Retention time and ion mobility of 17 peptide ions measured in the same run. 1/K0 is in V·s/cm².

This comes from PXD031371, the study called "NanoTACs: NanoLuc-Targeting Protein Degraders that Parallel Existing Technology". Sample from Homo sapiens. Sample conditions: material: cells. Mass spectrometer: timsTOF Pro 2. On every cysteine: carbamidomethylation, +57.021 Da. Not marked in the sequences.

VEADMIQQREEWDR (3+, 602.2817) RT 60.6 min; 1/K0 = 0.803
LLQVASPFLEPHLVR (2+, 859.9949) RT 92.5 min; 1/K0 = 1.093
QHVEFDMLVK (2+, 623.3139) RT 67.5 min; 1/K0 = 0.907
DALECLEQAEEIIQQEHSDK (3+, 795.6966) RT 100.8 min; 1/K0 = 0.989
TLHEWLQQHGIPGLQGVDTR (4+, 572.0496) RT 89.5 min; 1/K0 = 0.862
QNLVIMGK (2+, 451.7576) RT 51.2 min; 1/K0 = 0.782
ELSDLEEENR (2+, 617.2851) RT 46.7 min; 1/K0 = 0.879
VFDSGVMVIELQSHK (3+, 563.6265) RT 83.5 min; 1/K0 = 0.868
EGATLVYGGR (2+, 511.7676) RT 45.2 min; 1/K0 = 0.821
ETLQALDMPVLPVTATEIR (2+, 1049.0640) RT 104.1 min; 1/K0 = 1.151
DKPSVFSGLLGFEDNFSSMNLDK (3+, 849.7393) RT 109.6 min; 1/K0 = 0.949
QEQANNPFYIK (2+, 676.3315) RT 60.5 min; 1/K0 = 0.925
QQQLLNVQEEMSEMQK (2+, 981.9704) RT 85.5 min; 1/K0 = 1.101
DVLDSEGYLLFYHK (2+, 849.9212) RT 96.9 min; 1/K0 = 1.088
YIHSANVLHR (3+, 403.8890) RT 34.9 min; 1/K0 = 0.739
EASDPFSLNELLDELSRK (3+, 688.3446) RT 109.2 min; 1/K0 = 0.892
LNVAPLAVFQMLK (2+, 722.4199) RT 109.7 min; 1/K0 = 0.972